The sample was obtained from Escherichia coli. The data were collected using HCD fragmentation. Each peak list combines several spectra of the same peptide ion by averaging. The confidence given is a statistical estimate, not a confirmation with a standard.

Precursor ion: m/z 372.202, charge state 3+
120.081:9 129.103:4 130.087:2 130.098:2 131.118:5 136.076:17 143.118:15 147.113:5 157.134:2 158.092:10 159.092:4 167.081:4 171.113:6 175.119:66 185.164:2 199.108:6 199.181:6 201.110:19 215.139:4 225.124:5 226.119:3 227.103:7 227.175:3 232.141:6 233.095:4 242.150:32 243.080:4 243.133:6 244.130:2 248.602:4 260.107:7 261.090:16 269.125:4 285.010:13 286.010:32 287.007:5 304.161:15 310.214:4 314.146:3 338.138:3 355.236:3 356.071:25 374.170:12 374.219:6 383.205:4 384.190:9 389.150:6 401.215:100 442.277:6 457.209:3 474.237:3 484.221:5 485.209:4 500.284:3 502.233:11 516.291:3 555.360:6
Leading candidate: LQMELVPER
Probability correct: 99%
Modified residues: none
Theoretical neutral mass: 1113.5852 Da
Matched intensity: 63%
Source protein: DNA-directed RNA polymerase subunit beta (rpoB, P0A8V2)
Protein positions: 237-245
Protein's organism: Escherichia coli
Order taken from the database: L1-Q2, M3-E4
Interpreted peaks: y1-17 158.09, y1 175.12, internal PE-28 199.11, y3^2 201.11, internal EL-28 215.14, b2-17 225.12, internal PE 227.10, internal ME-28 233.10, b2 242.15, internal ME-18 243.08, internal EL 243.13, internal QM 260.11, internal ME 261.09, y2 304.16, internal LVP 310.21, internal MEL 374.17, y3-18 383.21, y3-17 384.19, internal QME 389.15, y3 401.22, a4 474.24, b4-18 484.22, b4-17 485.21, y4 500.28, b4 502.23